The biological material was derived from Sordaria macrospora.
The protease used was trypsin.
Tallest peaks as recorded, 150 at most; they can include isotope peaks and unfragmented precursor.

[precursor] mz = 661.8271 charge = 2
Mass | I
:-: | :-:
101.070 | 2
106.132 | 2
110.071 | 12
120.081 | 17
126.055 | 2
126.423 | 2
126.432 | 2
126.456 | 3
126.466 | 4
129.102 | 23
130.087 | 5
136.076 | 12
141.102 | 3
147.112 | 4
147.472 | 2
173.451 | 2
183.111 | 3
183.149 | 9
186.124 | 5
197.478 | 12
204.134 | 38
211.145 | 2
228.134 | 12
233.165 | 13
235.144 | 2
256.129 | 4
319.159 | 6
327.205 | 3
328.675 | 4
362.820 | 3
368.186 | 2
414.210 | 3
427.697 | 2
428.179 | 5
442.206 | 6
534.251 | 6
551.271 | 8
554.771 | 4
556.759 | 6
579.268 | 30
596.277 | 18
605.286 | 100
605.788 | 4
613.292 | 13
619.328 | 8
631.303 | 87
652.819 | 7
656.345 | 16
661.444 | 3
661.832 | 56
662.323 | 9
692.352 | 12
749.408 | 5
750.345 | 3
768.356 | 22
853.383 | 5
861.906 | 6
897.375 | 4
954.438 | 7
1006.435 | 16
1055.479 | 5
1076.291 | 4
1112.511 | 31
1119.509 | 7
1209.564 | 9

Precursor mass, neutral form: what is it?
Computed: 1321.640 Da. Method: (m/z − 1.00728) × 2.

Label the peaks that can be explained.
147.112 = y1; 204.134 = y2; 319.159 = y3; 534.251 = y5; 631.303 = y6; 768.356 = y7; 954.438 = y8; 1055.479 = y9; 1112.511 = y10; 556.759 = y10^2; 1209.564 = y11; 605.286 = y11^2; 211.145 = b2; 692.352 = b6; 1119.509 = b10; 129.102 = y1-18; 130.087 = y1-17; 186.124 = y2-18; 613.292 = y6-18; 750.345 = y7-18; 596.277 = y11-18^2; 183.149 = a2; 652.819 = precursor-18^2; 256.129 = int PGT; 428.179 = int PSQD; 442.206 = int PGTW; 579.268 = int PGTWH; 101.070 = immonium Q; 110.071 = immonium H; 605.788 = y11^2 isotope

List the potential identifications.
IPGTWHPSQDGK (almost certain)

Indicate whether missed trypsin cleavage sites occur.
No missed sites.

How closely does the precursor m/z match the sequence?
Error in ppm: -1.4 (calculated m/z 661.8280).